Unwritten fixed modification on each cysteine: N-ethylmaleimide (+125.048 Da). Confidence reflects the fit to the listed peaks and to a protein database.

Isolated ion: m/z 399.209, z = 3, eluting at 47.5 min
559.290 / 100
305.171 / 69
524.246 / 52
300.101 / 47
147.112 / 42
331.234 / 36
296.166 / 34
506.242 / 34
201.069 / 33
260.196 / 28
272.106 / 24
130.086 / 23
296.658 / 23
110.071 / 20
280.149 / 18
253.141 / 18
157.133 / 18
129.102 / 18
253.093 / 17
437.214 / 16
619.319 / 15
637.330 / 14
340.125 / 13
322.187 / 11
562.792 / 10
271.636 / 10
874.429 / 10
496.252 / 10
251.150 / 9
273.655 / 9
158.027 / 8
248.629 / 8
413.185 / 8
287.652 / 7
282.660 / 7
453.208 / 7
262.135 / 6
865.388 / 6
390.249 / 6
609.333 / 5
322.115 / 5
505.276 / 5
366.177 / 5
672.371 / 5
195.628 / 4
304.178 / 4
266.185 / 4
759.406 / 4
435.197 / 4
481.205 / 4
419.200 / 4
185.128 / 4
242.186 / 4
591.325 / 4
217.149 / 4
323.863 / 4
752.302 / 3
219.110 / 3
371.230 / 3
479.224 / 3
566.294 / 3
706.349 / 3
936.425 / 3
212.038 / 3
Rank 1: ALHDSLCAIK, probability 99%
Modified residues: only the fixed ones; Calculated monoisotopic mass: 1194.6067 Da; Observed mass: 1194.605 Da; Order not shown by the fragments: none
Ions assigned: immonium H = 110.071; y1-H2O+ = 129.102; y1-NH3+ = 130.086; y1+ = 147.112; a2+ = 157.133; b2+ = 185.128; b4++ = 219.110; y2-H2O+ = 242.186; internal-LH = 251.150; internal-HD = 253.093; y2+ = 260.196; y4-NH3++ = 271.636; internal-CA-CO = 272.106; y4++ = 280.149; internal-CA = 300.101; b3-H2O+ = 304.178; internal-HDS-H2O = 322.115; b3+ = 322.187; y3+ = 331.234; internal-HDS = 340.125; internal-LHD = 366.177; internal-LCA = 413.185; b4-H2O+ = 419.200; b4+ = 437.214; internal-LHDS = 453.208; a5+ = 496.252; b5+ = 524.246; y4+ = 559.290; y9++ = 562.792; a6+ = 609.333; b6-H2O+ = 619.319; b6+ = 637.330; y5+ = 672.371; y6+ = 759.406; b7+ = 865.388; y7+ = 874.429; b8+ = 936.425

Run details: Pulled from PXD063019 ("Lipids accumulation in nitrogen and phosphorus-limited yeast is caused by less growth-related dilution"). Organisms in this study: Yarrowia lipolytica and Rhodotorula toruloides. Sample conditions: strain: IFO0880; material: cells; method: label-free data-dependent acquisition, Orbitrap Fusion Lumos. The proteins had been digested by trypsin. The peptide ions were fragmented by HCD.